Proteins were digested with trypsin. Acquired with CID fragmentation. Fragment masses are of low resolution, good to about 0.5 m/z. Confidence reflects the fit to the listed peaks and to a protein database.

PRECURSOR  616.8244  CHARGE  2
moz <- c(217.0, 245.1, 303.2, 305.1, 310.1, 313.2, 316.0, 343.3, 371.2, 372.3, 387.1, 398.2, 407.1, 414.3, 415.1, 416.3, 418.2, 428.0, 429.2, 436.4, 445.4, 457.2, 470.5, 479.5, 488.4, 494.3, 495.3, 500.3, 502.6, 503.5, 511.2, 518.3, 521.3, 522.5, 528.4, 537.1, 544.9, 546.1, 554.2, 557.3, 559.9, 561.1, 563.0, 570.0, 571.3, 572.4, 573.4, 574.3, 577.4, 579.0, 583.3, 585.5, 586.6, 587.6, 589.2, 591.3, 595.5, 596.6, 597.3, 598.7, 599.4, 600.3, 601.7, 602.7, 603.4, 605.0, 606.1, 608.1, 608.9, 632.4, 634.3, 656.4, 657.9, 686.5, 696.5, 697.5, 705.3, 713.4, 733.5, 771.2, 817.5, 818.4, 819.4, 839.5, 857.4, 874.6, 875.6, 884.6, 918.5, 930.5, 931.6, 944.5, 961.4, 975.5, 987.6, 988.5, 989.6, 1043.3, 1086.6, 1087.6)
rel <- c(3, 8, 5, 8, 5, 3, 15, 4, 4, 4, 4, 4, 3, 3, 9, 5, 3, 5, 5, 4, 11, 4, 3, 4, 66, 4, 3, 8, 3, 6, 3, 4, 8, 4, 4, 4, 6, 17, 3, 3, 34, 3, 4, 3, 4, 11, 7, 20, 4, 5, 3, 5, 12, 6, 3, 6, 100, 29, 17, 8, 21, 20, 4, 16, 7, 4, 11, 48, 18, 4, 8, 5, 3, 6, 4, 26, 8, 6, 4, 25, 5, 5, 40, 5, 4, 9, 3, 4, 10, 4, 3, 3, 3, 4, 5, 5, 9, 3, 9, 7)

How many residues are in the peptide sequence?
11 residues in total.

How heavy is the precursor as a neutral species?
By the relation M = (m/z − 1.00728) × 2, M is 1231.634 Da.

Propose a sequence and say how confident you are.
[+43.0058]-VDTGMNRLGVK (0.85); or other (0.15)

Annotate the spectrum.
y(3) 303.2, y(9)^2+ 488.4, y(10)^2+ 546.1, y(5) 572.4, prec-H2O^2+ 608.1, y(6) 686.5, y(8) 874.6, y(8) isotope 875.6, b(8) 930.5, y(9) 975.5, b(9) 987.6, b(10) 1086.6, b(10) isotope 1087.6

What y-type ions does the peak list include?
y3, y5, y6, y8, y9 and y10.

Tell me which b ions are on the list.
b8, b9 and b10.

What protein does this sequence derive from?
Alanine racemase 1 (alr1, P10725), residues 131 to 141.

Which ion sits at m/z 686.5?
The ion y(6) accounts for m/z 686.5: the last 6 residues (NRLGVK), charge 1+.